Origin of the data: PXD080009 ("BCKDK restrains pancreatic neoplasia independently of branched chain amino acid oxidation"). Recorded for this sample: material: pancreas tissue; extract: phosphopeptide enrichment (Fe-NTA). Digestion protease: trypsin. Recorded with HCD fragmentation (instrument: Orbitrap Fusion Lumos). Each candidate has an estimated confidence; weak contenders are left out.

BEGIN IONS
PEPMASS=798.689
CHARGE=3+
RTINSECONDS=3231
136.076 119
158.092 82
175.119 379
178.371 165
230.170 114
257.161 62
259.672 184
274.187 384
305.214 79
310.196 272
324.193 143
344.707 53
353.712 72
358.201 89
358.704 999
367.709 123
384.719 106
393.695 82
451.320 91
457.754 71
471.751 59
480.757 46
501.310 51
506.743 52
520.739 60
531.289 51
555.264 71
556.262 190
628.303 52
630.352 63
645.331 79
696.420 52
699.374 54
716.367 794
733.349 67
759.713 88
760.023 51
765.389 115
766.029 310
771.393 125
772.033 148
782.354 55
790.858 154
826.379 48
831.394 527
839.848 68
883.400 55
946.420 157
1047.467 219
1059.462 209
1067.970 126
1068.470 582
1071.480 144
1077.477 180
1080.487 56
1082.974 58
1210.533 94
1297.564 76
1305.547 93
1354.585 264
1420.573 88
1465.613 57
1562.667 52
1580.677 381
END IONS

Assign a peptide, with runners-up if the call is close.
1. [TMTpro]-GRES[Phospho]PEGSYTDDANQEVR - 99%

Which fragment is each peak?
[(175.119, "y1"), (274.187, "y2"), (531.289, "y4"), (645.331, "y5"), (716.367, "y6"), (831.394, "y7"), (946.420, "y8"), (1047.467, "y9"), (1210.533, "y10"), (1297.564, "y11"), (1354.585, "y12"), (1580.677, "y14"), (259.672, "b2^2"), (324.193, "b3^2"), (520.739, "b6^2"), (839.848, "b12^2"), (158.092, "y1-17"), (257.161, "y2-17"), (628.303, "y5-17"), (1465.613, "y13-18"), (1562.667, "y14-18"), (501.310, "b2-17"), (630.352, "b3-17"), (358.704, "b4-98^2"), (471.751, "b6-98^2"), (733.349, "b11-98^2"), (826.379, "b13-98^2"), (883.400, "b14-98^2"), (766.029, "precursor-98^3"), (136.076, "Y immonium"), (305.214, "tag ion")]

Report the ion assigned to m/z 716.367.
m/z 716.367 is due to y6, that is, the last 6 residues (ANQEVR), charge 1+.

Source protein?
Formin-binding protein 1-like (Fnbp1l, Q8K012), residues 498 to 515.

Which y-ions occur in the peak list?
y1, y2, y4, y5, y6, y7, y8, y9, y10, y11, y12 and y14.

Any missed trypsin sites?
The count is 1, after R2.